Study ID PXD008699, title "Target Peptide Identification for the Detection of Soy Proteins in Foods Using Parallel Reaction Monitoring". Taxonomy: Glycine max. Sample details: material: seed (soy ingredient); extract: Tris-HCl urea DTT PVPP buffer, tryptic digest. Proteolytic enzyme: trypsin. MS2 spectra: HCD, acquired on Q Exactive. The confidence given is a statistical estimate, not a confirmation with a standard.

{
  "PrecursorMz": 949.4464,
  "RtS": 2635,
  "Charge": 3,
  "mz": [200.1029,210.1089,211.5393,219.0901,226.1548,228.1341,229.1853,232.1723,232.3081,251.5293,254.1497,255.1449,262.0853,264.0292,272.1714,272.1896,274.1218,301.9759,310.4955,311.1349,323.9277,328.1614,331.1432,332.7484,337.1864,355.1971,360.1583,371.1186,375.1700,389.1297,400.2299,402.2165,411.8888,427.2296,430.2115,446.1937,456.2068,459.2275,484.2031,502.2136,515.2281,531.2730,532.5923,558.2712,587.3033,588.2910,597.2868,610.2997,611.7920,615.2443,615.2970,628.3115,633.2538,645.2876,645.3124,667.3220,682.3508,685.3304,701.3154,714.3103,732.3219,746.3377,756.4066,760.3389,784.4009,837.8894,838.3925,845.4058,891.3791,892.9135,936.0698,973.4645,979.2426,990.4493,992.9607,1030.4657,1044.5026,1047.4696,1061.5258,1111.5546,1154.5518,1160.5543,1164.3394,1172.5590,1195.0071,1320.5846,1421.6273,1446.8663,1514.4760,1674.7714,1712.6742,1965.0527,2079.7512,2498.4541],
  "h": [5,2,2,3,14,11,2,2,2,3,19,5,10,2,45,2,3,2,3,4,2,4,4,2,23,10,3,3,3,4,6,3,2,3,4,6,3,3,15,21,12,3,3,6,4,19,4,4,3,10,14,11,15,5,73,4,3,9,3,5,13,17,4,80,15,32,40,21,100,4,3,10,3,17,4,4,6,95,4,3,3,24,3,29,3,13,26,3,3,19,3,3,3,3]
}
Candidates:
- ISGEDLMVQAQPGVTC(cam)LGVMN(deam)GGMQPR - 0.99
Chemical formula: C117H196N34O40S4; Calculated mass: 2845.3231 Da; Intensity explained: 79%; Bonds covered: 19 of 26
Marked peaks: y(2) (272.1714), y(3) (400.2299), y(4) (531.2730), y(5) (588.2910), y(6) (645.3124), y(7) (760.3389), y(8) (891.3791), y(8)++ (446.1937), y(9) (990.4493), y(10) (1047.4696), y(11) (1160.5543), y(12) (1320.5846), y(13) (1421.6273), y(16) (1674.7714), y(16)++ (837.8894), b(5) (502.2136), b(6) (615.2970), b(7) (746.3377), b(8) (845.4058), b(9) (973.4645), b(10) (1044.5026), b(11) (1172.5590), y(2)-NH3 (255.1449), y(17)-H2O++ (892.9135), y(19)-NH3++ (992.9607), b(5)-H2O (484.2031), b(6)-H2O (597.2868), b(11)-H2O (1154.5518), a(6) (587.3033), int. QA (200.1029), int. VQ (228.1341), int. PGV (254.1497), int. TC(cam) (262.0853), int. C(cam)L (274.1218), int. QAQ (328.1614), int. C(cam)LG (331.1432), int. PGVT (355.1971), int. DLM (360.1583), int. TC(cam)L (375.1700), int. SGED (389.1297), int. VQAQ (427.2296), int. MVQA (430.2115), int. DLMV (459.2275), int. PGVTC(cam) (515.2281), int. PGVTC(cam)L (628.3115), y(16)++ isotope (838.3925)